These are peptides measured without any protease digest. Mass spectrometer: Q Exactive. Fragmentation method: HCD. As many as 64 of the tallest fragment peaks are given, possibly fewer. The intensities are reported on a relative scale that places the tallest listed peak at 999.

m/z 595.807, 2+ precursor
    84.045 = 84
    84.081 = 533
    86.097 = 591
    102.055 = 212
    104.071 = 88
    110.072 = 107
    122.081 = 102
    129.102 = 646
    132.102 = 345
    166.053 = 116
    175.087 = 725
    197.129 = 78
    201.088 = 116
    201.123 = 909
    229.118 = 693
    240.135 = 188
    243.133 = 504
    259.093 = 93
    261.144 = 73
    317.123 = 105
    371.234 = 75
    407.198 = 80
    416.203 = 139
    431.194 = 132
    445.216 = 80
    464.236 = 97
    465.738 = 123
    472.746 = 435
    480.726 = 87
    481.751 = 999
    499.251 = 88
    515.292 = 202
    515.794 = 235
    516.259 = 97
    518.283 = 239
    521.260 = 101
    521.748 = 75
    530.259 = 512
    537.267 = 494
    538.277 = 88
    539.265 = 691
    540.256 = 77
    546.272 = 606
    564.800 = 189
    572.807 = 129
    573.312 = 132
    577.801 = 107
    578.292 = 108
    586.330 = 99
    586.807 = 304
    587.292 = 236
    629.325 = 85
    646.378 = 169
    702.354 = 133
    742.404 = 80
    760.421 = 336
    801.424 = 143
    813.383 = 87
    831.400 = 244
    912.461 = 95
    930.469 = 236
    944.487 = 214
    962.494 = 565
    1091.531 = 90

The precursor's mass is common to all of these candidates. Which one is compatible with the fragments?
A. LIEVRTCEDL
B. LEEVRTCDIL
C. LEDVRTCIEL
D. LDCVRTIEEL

D, which is LDCVRTIEEL. The b and y ion matches total 5 for A, 6 for B, 8 for C and 13 for D.

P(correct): 99%
Assigned peaks:
y1 132.10
y2 261.14
y6 760.42
y8 962.49
y8++ 481.75
y9++ 539.27
b2 229.12
b4 431.19
b5 587.29
b7 801.42
b8 930.47
b8++ 465.74
b9++ 530.26
y2-H2O 243.13
y6-H2O 742.40
y8-H2O 944.49
y8-H2O++ 472.75
b8-H2O 912.46
b9-H2O++ 521.26
b9-NH3++ 521.75
a2 201.12
prec-H2O++ 586.81
int(EE) 259.09
imm(E-H2O) 84.05
imm(L/I) 86.10
imm(E) 102.06